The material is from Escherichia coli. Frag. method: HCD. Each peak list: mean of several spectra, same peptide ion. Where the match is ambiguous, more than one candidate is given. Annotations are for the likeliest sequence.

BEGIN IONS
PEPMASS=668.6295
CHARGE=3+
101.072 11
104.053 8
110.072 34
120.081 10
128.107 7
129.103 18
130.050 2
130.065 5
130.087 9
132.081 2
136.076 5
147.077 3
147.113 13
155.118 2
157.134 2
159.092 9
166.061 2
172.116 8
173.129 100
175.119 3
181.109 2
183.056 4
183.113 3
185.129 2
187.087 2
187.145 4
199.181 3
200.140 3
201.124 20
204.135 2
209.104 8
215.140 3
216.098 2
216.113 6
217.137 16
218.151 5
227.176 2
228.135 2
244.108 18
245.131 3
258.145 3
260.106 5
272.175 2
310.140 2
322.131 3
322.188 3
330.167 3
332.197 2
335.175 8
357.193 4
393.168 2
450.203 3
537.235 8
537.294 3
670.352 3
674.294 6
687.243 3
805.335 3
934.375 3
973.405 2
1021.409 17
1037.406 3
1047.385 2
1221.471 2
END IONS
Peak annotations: imm. M 104.053 | imm. H 110.072 | y1-H2O 129.103 | y1-NH3 130.087 | y1 147.113 | imm. W 159.092 | a2 173.129 | int. AH-CO 181.109 | b2-H2O 183.113 | b2 201.124 | int. AH 209.104 | int. GW-CO 216.113 | int. GW 244.108 | b3 258.145 | y3 335.175 | y4 450.203 | y5 537.235 | y6 674.294 | y7 805.335 | y8 934.375 | y9 1021.409
Peptide: TVGWI[+31.9898]AHWSEMHSDGMK - 0.99
PTMs: dioxidation on I5
From protein: Citrate synthase (gltA, P0ABH7)
Position in protein: 389-405
Organism: Escherichia coli